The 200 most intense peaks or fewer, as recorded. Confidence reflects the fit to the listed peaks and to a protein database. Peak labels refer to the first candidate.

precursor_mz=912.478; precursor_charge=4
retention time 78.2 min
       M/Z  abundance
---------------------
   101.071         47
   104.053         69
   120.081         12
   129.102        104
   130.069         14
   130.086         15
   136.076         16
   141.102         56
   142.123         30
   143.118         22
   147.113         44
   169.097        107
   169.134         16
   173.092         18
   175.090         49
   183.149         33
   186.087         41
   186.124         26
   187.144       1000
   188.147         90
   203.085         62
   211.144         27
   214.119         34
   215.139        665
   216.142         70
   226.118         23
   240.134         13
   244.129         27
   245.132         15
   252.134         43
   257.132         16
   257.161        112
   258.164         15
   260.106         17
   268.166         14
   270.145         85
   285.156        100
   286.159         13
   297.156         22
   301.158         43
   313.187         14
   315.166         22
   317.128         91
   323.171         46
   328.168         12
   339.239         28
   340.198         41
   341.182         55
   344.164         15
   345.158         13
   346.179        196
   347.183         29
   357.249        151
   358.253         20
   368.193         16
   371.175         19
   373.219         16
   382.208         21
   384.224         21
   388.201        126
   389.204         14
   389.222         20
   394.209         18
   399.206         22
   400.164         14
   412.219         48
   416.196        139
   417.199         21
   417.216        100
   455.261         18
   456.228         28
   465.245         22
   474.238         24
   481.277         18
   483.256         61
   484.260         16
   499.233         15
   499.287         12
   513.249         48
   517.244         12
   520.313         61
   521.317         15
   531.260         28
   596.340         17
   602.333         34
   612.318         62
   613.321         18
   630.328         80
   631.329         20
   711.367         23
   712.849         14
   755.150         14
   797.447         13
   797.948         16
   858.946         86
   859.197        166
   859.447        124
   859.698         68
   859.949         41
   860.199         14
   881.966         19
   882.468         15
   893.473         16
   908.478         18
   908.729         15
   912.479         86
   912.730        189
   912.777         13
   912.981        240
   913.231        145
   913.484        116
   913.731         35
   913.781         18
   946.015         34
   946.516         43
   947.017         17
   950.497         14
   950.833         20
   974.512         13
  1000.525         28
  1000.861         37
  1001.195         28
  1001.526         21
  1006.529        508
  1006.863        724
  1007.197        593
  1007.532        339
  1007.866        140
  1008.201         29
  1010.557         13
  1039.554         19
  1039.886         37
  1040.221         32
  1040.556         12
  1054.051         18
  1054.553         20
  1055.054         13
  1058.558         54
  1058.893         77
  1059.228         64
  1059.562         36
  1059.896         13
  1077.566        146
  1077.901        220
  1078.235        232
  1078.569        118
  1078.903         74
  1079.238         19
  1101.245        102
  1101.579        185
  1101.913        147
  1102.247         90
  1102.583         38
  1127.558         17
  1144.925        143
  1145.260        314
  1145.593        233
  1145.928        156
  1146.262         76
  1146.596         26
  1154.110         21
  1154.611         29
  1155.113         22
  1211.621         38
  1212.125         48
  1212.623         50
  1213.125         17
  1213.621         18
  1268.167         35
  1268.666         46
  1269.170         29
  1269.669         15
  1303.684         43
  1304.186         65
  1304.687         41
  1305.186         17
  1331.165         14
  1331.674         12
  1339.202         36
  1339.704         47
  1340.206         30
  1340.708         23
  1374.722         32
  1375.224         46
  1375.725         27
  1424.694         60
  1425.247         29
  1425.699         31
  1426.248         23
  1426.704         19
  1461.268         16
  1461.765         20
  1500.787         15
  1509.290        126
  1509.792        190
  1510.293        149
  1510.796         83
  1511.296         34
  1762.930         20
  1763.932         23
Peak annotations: 147.113 y1 | 357.249 y3 | 520.313 y4 | 1010.557 y8 | 1424.694 y12 | 712.849 y12^2 | 1762.930 y15 | 881.966 y15^2 | 946.015 y16^2 | 1054.051 y18^2 | 1154.110 y20^2 | 1211.621 y21^2 | 1268.167 y22^2 | 1303.684 y23^2 | 1339.202 y24^2 | 1374.722 y25^2 | 1425.247 y26^2 | 950.497 y26^3 | 1509.290 y28^2 | 1006.529 y28^3 | 1039.554 y29^3 | 1058.558 y30^3 | 1077.566 y31^3 | 1101.245 y32^3 | 1144.925 y33^3 | 858.946 y33^4 | 215.139 b2 | 346.179 b3 | 417.216 b4 | 474.238 b5 | 531.260 b6 | 630.328 b7 | 129.102 y1-H2O | 130.086 y1-NH3 | 339.239 y3-H2O | 1500.787 y28-NH3^2 | 328.168 b3-H2O | 399.206 b4-H2O | 456.228 b5-H2O | 513.249 b6-H2O | 612.318 b7-H2O | 187.144 a2 | 389.222 a4 | 602.333 a7 | 912.479 prec^4 | 141.102 internal-PA-CO | 169.097 internal-PA | 173.092 internal-AT | 175.090 internal-MA-CO | 183.149 internal-PL-CO | 186.087 internal-AGG | 203.085 internal-MA | 211.144 internal-PL | 214.119 internal-GGV | 244.129 internal-DK | 245.132 internal-IM | 252.134 internal-PAT-H2O | 260.106 internal-MAG | 268.166 internal-VPA | 270.145 internal-PAT | 285.156 internal-AGGV | 315.166 internal-ATAA | 317.128 internal-MAGG | 341.182 internal-DKP | 412.219 internal-PATAA | 417.199 internal-DTVT | 483.256 internal-PATAAA | 104.053 M immonium | 120.081 F immonium | 136.076 Y immonium | 188.147 a2 iso1 | 216.142 b2 iso1 | 286.159 internal-AGGV iso1 | 347.183 b3 iso1 | 358.253 y3 iso1 | 484.260 internal-PATAAA iso1 | 521.317 y4 iso1 | 613.321 b7-H2O iso1 | 631.329 b7 iso1 | 859.197 y33^4 iso1 | 859.447 y33^4 iso2 | 859.698 y33^4 iso3 | 882.468 y15^2 iso1 | 912.730 prec^4 iso1 | 912.981 prec^4 iso2 | 913.231 prec^4 iso3 | 946.516 y16^2 iso1 | 947.017 y16^2 iso2 | 950.833 y26^3 iso1 | 1006.863 y28^3 iso1 | 1007.197 y28^3 iso2 | 1007.532 y28^3 iso3 | 1039.886 y29^3 iso1 | 1040.221 y29^3 iso2 | 1040.556 y29^3 iso3 | 1054.553 y18^2 iso1 | 1055.054 y18^2 iso2 | 1058.893 y30^3 iso1 | 1059.228 y30^3 iso2 | 1059.562 y30^3 iso3 | 1077.901 y31^3 iso1 | 1078.235 y31^3 iso2 | 1078.569 y31^3 iso3 | 1101.579 y32^3 iso1 | 1101.913 y32^3 iso2 | 1102.247 y32^3 iso3 | 1145.260 y33^3 iso1 | 1145.593 y33^3 iso2 | 1145.928 y33^3 iso3 | 1154.611 y20^2 iso1 | 1155.113 y20^2 iso2 | 1212.125 y21^2 iso1 | 1212.623 y21^2 iso2 | 1213.125 y21^2 iso3 | 1268.666 y22^2 iso1 | 1269.170 y22^2 iso2 | 1269.669 y22^2 iso3 | 1304.186 y23^2 iso1 | 1304.687 y23^2 iso2 | 1305.186 y23^2 iso3 | 1339.704 y24^2 iso1 | 1340.206 y24^2 iso2 | 1340.708 y24^2 iso3 | 1375.224 y25^2 iso1 | 1375.725 y25^2 iso2 | 1425.699 y12 iso1 | 1426.704 y12 iso2 | 1509.792 y28^2 iso1 | 1510.293 y28^2 iso2 | 1510.796 y28^2 iso3 | 1763.932 y15 iso1
Ranked matches: {"TIMAGGVPATAAALDTVTDKPLKPDSDETFIYPIK": "secure"}
Modified residues: none | Formula: C164H264N38O53S | Theoretical neutral mass: 3645.8852 Da | Matched intensity: 85% | Backbone bonds with an ion: 21 of 34 | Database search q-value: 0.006 | Species: Bacillus subtilis | Observed mass: 3645.883 Da

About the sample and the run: Sample: Bacillus subtilis subsp. subtilis str. 168. Conditions of this sample: strain: 168; material: cell debris (insoluble fraction); treatment: in-cell crosslinking with DSSO; fraction: SCX 6. The digestion used trypsin. Instrument | Q Exactive HF.